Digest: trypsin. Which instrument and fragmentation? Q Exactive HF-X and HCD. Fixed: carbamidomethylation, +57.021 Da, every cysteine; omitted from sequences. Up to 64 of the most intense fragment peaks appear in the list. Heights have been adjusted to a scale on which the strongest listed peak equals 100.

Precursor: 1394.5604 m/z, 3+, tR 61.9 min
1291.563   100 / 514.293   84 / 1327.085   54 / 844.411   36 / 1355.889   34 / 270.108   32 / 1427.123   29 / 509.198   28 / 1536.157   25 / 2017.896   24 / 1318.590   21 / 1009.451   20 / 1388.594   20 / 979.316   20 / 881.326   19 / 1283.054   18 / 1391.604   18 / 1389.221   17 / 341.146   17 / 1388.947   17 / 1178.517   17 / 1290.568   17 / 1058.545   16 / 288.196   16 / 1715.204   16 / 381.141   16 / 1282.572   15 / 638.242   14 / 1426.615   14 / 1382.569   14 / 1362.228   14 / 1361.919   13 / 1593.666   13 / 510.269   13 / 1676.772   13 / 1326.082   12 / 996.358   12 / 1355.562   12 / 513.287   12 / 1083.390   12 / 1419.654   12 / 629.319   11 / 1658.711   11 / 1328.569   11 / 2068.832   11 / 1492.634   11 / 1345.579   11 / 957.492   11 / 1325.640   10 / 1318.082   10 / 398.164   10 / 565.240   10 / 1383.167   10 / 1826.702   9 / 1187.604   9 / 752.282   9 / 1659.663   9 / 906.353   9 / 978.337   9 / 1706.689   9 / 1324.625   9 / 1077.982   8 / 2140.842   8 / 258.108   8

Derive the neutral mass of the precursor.
The neutral mass is 4180.659 Da, from (m/z − 1.00728) × 3.

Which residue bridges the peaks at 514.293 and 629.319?
A residue mass of 115.027, that of aspartate (D), matches the observed gap of 115.026.

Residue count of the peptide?
Residues: 36.

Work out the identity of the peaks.
y2 +HK[Label:2H(4)] = 288.196, y4 +PE = 514.293, y5 +D = 629.319, y7 +SQ = 844.411, y8 +I = 957.492, y9 +T = 1058.545, y14 = 1676.772, y17 +PED = 2017.896, y17++ = 1009.451, y18++ +H = 1077.982, y20++ +SN = 1178.517, y22++ +PE = 1291.563, y23++ +A = 1327.085, y24++ +E = 1391.604, y25++ +A = 1427.123, y26++ +M = 1492.634, y27++ +S = 1536.157, y28++ +D = 1593.666, y30++ +NE = 1715.204, y22-NH3++ = 1283.054, y23-H2O++ = 1318.082, y30-NH3++ = 1706.689, b4-H3PO4 = 398.164, internal-EQ = 258.108, internal-QDP = 341.146, internal-PESNH = 565.240, y23-H2O++ iso1 = 1318.590

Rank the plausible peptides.
QAS[Phospho]EQENEDSMAEAPESNHPEDQETMETISQDPEHK[Label:2H(4)] (prob. 98%)